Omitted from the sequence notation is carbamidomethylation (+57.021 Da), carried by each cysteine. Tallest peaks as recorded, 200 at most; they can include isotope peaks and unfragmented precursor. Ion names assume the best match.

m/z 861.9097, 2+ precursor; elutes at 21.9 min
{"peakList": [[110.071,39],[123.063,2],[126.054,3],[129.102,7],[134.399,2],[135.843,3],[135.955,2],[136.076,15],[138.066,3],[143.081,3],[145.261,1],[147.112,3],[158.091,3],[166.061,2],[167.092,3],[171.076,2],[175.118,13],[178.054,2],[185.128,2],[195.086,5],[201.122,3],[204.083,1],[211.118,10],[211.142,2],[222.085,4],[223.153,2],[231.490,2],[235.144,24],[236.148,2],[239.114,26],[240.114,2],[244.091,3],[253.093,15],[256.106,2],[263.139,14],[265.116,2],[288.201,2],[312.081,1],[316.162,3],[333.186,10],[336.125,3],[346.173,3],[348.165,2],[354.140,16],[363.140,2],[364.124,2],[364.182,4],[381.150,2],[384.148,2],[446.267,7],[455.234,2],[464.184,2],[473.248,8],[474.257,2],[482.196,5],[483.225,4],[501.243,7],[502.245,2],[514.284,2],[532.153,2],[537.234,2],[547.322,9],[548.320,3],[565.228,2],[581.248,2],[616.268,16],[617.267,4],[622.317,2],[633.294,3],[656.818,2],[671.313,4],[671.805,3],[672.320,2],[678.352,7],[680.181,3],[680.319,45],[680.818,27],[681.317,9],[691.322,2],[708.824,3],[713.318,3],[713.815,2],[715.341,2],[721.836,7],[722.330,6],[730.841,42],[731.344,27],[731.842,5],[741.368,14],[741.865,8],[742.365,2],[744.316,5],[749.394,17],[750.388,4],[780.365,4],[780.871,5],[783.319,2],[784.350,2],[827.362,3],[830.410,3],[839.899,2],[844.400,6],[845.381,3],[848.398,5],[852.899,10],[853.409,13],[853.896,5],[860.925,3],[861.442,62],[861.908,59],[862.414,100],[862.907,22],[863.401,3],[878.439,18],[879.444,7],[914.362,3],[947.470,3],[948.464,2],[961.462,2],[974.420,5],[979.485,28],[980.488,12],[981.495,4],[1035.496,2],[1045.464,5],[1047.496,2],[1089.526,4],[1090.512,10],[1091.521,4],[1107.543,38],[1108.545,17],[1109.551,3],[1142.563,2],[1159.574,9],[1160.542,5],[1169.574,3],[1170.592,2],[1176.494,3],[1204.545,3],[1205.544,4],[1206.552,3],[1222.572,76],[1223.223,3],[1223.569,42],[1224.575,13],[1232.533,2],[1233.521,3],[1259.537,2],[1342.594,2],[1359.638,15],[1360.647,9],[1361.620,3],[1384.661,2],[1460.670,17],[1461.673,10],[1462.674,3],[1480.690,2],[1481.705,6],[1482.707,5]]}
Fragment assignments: parent++ M+1 (862.414), y11+ (1222.572), parent++ (861.908), y12++ (680.319), y11+ M+1 (1223.569), y13++ (730.841), H immonium (110.071), y10+ (1107.543), y9+ (979.485), y13++ M+1 (731.344), y12++ M+1 (680.818), internal TH (239.114), a2+ (235.144), y8+ (878.439), y7+ (749.394), y13+ (1460.670), y10+ M+1 (1108.545), internal THD (354.140), b5+ (616.268), Y immonium (136.076), y12+ (1359.638), internal HD (253.093), b2+ (263.139), y1+ (175.118), y11+ M+2 (1224.575), y9+ M+1 (980.488), y13+ M+1 (1461.673), y10-NH3+ (1090.512), y3+ (333.186), internal TH-CO (211.118), parent-H2O++ (852.899), y5+ (547.322), y12+ M+1 (1360.647), y12++ M+2 (681.317), a4+ (473.248), y13-H2O++ (721.836), b4+ (501.243), y8+ M+1 (879.444), y4+ (446.267), y6+ (678.352), y13++ M+2 (731.842), y14++ M+1 (780.871), b9+ (1045.464), internal THDQ (482.196), b8+ (974.420), y9+ M+2 (981.495), y11-NH3+ (1205.544), y10-NH3+ M+1 (1091.521), y10-H2O+ (1089.526), y14++ (780.365), y12-H2O++ (671.313), b5+ M+1 (617.267), b3+ (364.182), y5+ M+1 (548.320), y12-NH3++ (671.805), y10+ M+2 (1109.551), y13+ M+2 (1462.674), b7+ (845.381), b7-H2O+ (827.362), y1-NH3+ (158.091), y11-NH3+ M+1 (1206.552), internal DQ (244.091), b10+ (1176.494), b3-H2O+ (346.173), y11-H2O+ (1204.545), internal VT (201.122), y3-NH3+ (316.162), y9-H2O+ (961.462), a2+ M+1 (236.148), y12-NH3+ (1342.594), internal HDQ (381.150), b11-H2O+ (1259.537), b4+ M+1 (502.245)
Candidate peptides:
#1 YVTHDQTEAMTLGTR (confidence 99%)
Chemical formula: C72H115N21O26S | Mass error: +0.3 ppm | Matched intensity: 74% | Cleavage: one end was not made by the enzyme | Order not shown by the fragments: G13-T14

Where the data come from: Sample details: organism: human gut metagenome; material: feces (ex vivo cultured gut microbiota). The sample was digested using trypsin. The instrument in this experiment was Orbitrap Exploris 480; ions were fragmented by HCD.